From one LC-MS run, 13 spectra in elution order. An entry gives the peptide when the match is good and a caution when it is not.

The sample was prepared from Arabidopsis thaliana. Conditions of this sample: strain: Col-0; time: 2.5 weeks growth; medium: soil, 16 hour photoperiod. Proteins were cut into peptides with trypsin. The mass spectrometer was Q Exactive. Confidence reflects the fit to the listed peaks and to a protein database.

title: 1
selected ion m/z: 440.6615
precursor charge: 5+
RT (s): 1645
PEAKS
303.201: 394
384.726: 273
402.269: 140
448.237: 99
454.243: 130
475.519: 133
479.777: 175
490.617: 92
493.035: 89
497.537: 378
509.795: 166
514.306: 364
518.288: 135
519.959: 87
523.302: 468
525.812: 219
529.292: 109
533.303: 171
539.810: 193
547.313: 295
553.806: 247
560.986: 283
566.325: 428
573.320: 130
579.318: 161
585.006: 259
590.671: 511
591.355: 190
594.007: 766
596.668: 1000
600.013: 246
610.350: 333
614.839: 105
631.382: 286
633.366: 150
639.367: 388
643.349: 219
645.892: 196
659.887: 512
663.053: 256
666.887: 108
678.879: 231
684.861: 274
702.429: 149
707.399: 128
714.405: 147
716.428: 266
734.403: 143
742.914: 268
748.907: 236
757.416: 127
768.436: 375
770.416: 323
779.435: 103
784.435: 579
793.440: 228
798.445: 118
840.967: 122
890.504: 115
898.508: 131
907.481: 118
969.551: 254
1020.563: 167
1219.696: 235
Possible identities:
1. VLAKALRLSGGDHIHAGTVVGK (prob. 99%)
Monoisotopic mass: 2198.2648 Da
Explained intensity: 35%
Cleavages seen: 11 of 21
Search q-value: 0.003
Protein: Ribulose bisphosphate carboxylase large chain (rbcL, O03042)
Residues: 313-334
Measured neutral mass: 2198.271 Da
Matched peaks: 303.201 is y3; 384.726 is y8(2+); 402.269 is y4; 509.795 is y10(2+); 547.313 is b16(3+); 566.325 is b17(3+); 591.355 is b12(2+); 596.668 is y18(3+); 600.013 is b18(3+); 631.382 is y7; 639.367 is y19(3+); 659.887 is b13(2+); 663.053 is y20(3+); 716.428 is b14(2+); 768.436 is y8; 793.440 is y16-H2O(2+); 890.504 is b18-H2O(2+)

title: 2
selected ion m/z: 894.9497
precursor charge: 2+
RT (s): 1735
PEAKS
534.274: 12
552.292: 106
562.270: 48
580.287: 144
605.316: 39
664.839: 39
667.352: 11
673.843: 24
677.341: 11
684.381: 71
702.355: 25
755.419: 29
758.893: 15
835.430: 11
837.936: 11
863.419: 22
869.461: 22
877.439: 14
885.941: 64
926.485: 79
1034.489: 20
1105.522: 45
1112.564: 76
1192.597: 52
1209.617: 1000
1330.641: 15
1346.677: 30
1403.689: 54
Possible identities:
1. TPPRGTGASTWPYQNR (prob. 90%)
Monoisotopic mass: 1787.8703 Da
Explained intensity: 75%
Cleavages seen: 4 of 15
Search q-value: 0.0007
Protein: (thale cress) hypothetical protein (AT9943_LOCUS10917, A0A7G2EPU8)
Residues: 46-61
Measured neutral mass: 1787.885 Da
Matched peaks: 580.287 is y4; 605.316 is b12(2+); 667.352 is b7; 677.341 is y5; 835.430 is y15-H2O(2+); 863.419 is y6; 885.941 is parent-H2O(2+); 926.485 is b10; 1034.489 is y8-NH3; 1105.522 is y9-NH3; 1112.564 is b11; 1192.597 is b12-NH3; 1209.617 is b12

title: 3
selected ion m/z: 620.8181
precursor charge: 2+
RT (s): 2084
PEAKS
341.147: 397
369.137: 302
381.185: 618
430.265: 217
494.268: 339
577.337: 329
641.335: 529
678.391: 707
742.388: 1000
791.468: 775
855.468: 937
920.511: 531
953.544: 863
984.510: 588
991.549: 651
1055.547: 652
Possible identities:
1. ANAELTFLSM(+15.99)K (prob. 99%)
Monoisotopic mass: 1239.6169 Da
Explained intensity: 76%
Cleavages seen: 7 of 10
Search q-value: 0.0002
Measured neutral mass: 1239.622 Da
Matched peaks: 381.185 is y3; 430.265 is y4-CH4SO; 494.268 is y4; 577.337 is y5-CH4SO; 641.335 is y5; 742.388 is y6; 791.468 is y7-CH4SO; 855.468 is y7; 920.511 is y8-CH4SO; 984.510 is y8; 991.549 is y9-CH4SO; 1055.547 is y9

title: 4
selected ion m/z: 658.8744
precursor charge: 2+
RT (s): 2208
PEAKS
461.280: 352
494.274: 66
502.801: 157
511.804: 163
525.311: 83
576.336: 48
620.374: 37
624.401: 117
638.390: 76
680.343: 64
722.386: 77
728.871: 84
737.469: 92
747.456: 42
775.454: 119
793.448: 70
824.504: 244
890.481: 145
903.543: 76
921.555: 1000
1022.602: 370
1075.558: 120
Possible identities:
1. FFTPSINLLHK (prob. 90%)
Monoisotopic mass: 1315.7289 Da
Explained intensity: 72%
Cleavages seen: 4 of 10
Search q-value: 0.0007
Protein: NAD(P)H-quinone oxidoreductase subunit 5, chloroplastic (ndhF, P56752)
Residues: 581-591
Measured neutral mass: 1315.734 Da
Matched peaks: 461.280 is y8(2+); 502.801 is y9-H2O(2+); 511.804 is y9(2+); 576.336 is y10-H2O(2+); 638.390 is int. PSINLL; 737.469 is y6; 824.504 is y7; 903.543 is y8-H2O; 921.555 is y8; 1022.602 is y9

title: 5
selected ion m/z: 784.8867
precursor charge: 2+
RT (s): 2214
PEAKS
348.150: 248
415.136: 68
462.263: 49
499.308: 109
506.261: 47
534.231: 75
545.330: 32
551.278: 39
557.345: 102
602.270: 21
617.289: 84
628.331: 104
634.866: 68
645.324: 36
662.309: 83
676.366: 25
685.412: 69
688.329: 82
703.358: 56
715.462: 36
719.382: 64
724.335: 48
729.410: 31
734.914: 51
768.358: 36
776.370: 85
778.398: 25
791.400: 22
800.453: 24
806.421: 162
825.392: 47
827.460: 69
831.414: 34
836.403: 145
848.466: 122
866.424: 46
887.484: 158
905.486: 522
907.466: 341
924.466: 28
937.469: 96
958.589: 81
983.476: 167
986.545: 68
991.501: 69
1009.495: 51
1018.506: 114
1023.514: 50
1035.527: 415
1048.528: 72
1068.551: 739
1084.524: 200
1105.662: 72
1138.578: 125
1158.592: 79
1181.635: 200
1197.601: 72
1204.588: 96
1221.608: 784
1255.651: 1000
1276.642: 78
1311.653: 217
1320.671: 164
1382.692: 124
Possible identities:
1. (-17.03)-QHVWQTSWAVSTR (prob. 99%)
Monoisotopic mass: 1567.7532 Da
Explained intensity: 28%
Cleavages seen: 7 of 12
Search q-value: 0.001
Measured neutral mass: 1567.759 Da
Matched peaks: 462.263 is y4; 551.278 is int. HVWQ; 662.309 is b5; 719.382 is y6; 776.370 is parent-NH3(2+); 806.421 is y7; 907.466 is y8; 1018.506 is y9-NH3; 1035.527 is y9; 1204.588 is y10-NH3; 1221.608 is y10; 1320.671 is y11
Likely interfering peptide: NTVPGDVSAMVPGGIR (2+), giving 729.410 is y7; 800.453 is y8; 887.484 is y9; 986.545 is y10; 1158.592 is y12; 1255.651 is y13

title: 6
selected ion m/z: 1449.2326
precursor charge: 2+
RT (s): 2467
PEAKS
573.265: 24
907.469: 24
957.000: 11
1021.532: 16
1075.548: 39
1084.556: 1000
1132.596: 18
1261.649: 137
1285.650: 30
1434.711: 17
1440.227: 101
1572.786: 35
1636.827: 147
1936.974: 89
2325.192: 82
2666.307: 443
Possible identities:
1. VVEVSTDPSAPSRPVDELFSVIPEDGR (prob. 90%)
Monoisotopic mass: 2896.4454 Da
Explained intensity: 93%
Cleavages seen: 8 of 26
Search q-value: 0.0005
Measured neutral mass: 2896.451 Da
Matched peaks: 573.265 is y5; 957.000 is y17(2+); 1075.548 is y20-H2O(2+); 1084.556 is y20(2+); 1132.596 is y10; 1261.649 is y11; 1285.650 is y24(2+); 1440.227 is parent-H2O(2+); 1572.786 is y14; 1636.827 is b16; 2325.192 is b22; 2666.307 is b25

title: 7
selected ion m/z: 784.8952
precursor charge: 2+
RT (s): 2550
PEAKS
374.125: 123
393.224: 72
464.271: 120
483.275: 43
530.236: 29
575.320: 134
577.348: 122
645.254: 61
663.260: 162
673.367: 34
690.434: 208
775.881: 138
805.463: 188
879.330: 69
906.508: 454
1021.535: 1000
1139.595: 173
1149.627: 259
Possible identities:
1. IAM(+15.99)TDDTTRAKAMK (prob. 60%)
Measured neutral mass: 1567.776 Da
Matched peaks: 530.236 is b5-H2O; 645.254 is b6-H2O; 663.260 is b6; 775.881 is parent-H2O(2+); 805.463 is y7; 906.508 is y8; 1021.535 is y9

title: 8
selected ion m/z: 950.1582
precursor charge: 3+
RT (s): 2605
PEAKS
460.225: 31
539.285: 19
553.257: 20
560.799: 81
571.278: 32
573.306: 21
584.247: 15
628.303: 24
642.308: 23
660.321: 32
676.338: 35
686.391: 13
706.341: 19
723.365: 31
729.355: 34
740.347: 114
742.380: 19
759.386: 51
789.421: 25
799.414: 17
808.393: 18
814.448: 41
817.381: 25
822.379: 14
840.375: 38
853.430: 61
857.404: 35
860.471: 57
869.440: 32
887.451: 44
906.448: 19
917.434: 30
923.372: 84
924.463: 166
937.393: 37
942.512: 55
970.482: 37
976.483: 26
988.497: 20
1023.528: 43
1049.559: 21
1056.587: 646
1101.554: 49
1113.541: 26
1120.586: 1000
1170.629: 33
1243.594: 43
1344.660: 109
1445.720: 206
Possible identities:
1. TTGLTDAVQTGTGQLNGIPVALGVM(+15.99)DFR (prob. 90%)
Monoisotopic mass: 2847.4437 Da
Explained intensity: 67%
Cleavages seen: 10 of 27
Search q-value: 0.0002
Protein: Acetyl-coenzyme A carboxylase carboxyl transferase subunit beta, chloroplastic (accD, P56765)
Residues: 303-330
Measured neutral mass: 2847.453 Da
Matched peaks: 560.799 is y10(2+); 571.278 is b6-H2O; 584.247 is y4; 642.308 is b7-H2O; 660.321 is b7; 740.347 is y6; 759.386 is b8; 814.448 is y15-H2O(2+); 853.430 is y7; 869.440 is b9-H2O; 887.451 is b9; 906.448 is y8-H2O; 924.463 is y8; 970.482 is b10-H2O; 988.497 is b10; 1023.528 is y9; 1056.587 is y10-CH4SO; 1120.586 is y10

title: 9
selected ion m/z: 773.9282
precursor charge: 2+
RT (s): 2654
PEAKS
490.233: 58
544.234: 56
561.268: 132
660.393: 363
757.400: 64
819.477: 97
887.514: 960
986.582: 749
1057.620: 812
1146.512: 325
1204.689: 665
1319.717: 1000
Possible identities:
1. NLDFAVINPAFLGR (prob. 90%)
Monoisotopic mass: 1545.8304 Da
Explained intensity: 84%
Cleavages seen: 5 of 13
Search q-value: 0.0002
Measured neutral mass: 1545.842 Da
Matched peaks: 490.233 is b4; 561.268 is b5; 757.400 is y7-NH3; 887.514 is y8; 986.582 is y9; 1057.620 is y10; 1204.689 is y11; 1319.717 is y12

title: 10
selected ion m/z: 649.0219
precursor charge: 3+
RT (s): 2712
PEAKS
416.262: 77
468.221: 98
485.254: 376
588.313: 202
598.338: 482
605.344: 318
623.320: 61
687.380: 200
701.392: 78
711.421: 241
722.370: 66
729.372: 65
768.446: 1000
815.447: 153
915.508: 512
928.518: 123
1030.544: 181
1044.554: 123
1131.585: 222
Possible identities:
1. VKDLASSLSEFGLIYFR (prob. 99%)
Monoisotopic mass: 1944.0357 Da
Explained intensity: 72%
Cleavages seen: 8 of 16
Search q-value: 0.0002
Measured neutral mass: 1944.044 Da
Matched peaks: 468.221 is y3-NH3; 485.254 is y3; 598.338 is y4; 701.392 is b7; 711.421 is y5; 768.446 is y6; 915.508 is y7; 1030.544 is b10; 1044.554 is y8; 1131.585 is y9

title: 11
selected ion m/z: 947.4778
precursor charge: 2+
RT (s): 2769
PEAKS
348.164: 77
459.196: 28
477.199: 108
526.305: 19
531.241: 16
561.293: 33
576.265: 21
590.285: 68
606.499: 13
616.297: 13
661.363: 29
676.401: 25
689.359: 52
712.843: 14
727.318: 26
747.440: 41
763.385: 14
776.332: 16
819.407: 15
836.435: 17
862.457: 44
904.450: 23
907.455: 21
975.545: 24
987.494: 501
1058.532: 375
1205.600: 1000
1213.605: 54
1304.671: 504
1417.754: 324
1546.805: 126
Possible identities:
1. SM(+15.99)LELVFAPAEEWISR (prob. 90%)
Monoisotopic mass: 1892.9342 Da
Explained intensity: 89%
Cleavages seen: 7 of 15
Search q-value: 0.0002
Measured neutral mass: 1892.941 Da
Matched peaks: 348.164 is b3; 459.196 is b4-H2O; 477.199 is b4; 590.285 is b5; 661.363 is a6; 689.359 is b6; 819.407 is y6; 836.435 is b7; 907.455 is b8; 987.494 is y8; 1058.532 is y9; 1205.600 is y10; 1304.671 is y11; 1417.754 is y12; 1546.805 is y13

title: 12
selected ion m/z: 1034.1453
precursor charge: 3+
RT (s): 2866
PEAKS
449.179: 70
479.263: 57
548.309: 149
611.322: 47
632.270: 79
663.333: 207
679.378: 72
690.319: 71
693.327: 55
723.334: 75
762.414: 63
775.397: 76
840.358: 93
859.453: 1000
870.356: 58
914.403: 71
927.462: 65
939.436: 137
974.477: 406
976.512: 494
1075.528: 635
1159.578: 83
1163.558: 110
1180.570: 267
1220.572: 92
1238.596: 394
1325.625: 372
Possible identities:
1. AGDVYGNYVLQFADDFSYTDPVDGSVASK (prob. 90%)
Monoisotopic mass: 3099.3985 Da
Explained intensity: 74%
Cleavages seen: 11 of 28
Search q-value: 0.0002
Measured neutral mass: 3099.414 Da
Matched peaks: 548.309 is y6; 663.333 is y7; 762.414 is y8; 840.358 is b8; 859.453 is y9; 939.436 is b9; 974.477 is y10; 1075.528 is y11; 1163.558 is b11-NH3; 1180.570 is b11; 1220.572 is y12-H2O; 1238.596 is y12; 1325.625 is y13

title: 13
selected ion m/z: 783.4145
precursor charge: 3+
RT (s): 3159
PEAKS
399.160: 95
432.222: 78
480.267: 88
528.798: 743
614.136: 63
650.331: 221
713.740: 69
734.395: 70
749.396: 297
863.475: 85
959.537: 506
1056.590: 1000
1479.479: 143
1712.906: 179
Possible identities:
1. DVDSVLQTLSSFPPIVFAGEAR (prob. 60%)
Measured neutral mass: 2347.222 Da
Matched peaks: 432.222 is y4; 480.267 is y9(2+); 528.798 is y10(2+); 650.331 is y6; 749.396 is y7; 959.537 is y9; 1056.590 is y10